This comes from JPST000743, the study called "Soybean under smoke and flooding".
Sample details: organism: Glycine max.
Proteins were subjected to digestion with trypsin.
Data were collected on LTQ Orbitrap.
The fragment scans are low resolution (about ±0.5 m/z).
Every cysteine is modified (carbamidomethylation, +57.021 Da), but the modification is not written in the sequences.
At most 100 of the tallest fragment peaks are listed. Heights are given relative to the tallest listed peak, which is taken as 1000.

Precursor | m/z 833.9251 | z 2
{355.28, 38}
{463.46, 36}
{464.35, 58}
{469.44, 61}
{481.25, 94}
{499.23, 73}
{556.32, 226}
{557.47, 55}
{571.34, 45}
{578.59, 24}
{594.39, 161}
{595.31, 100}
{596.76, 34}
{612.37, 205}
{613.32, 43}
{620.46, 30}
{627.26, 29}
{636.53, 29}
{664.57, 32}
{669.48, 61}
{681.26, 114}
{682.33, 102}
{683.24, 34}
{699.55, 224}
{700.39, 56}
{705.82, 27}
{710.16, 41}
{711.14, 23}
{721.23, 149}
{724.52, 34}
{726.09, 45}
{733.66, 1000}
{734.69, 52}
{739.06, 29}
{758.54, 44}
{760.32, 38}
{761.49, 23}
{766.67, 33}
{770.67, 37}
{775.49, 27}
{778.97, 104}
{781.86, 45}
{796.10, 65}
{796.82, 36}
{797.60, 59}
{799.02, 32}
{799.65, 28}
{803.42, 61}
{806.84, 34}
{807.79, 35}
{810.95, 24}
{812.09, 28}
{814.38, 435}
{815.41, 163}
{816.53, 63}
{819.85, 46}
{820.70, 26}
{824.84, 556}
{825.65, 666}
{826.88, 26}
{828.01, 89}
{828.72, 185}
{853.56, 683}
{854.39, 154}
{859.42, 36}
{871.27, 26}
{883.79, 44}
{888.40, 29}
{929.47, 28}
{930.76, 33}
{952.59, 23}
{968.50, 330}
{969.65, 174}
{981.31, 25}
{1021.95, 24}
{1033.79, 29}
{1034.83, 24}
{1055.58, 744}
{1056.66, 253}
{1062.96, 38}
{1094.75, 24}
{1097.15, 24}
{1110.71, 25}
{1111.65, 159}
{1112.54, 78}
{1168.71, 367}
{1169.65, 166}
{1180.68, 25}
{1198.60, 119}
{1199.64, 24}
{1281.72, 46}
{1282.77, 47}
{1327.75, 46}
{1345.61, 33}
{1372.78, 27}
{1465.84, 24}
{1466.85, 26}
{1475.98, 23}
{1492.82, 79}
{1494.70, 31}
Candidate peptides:
  SNPSLLSDPSLSFFR - 0.99
Mods: none
Molecular formula: C75H115N19O24
Calculated monoisotopic mass: 1665.8362 Da
Error: -0.4 ppm
Share of listed intensity explained: 67%
Backbone bonds with an ion: 10 of 14
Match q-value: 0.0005
Residues whose order the peaks leave open: S1-N2, P3-S4, P9-S10
Interpreted peaks: y3 469.44, y4 556.32, y5 669.48, y7 853.56, y8 968.50, y9 1055.58, y10 1168.71, y11 1281.72, y13 1465.84, y13++ 733.66, b5 499.23, b6 612.37, b7 699.55, b8 814.38, b11 1111.65, b12 1198.60, b14 1492.82, b5-H2O 481.25, b6-H2O 594.39, b7-H2O 681.26, b12-H2O 1180.68, b13-H2O 1327.75, p-H2O++ 824.84, y4 M+1 557.47, b6 M+1 613.32, b7 M+1 700.39, b8 M+1 815.41, y7 M+1 854.39, y8 M+1 969.65, y9 M+1 1056.66, b11 M+1 1112.54, y10 M+1 1169.65, b12 M+1 1199.64, y13 M+1 1466.85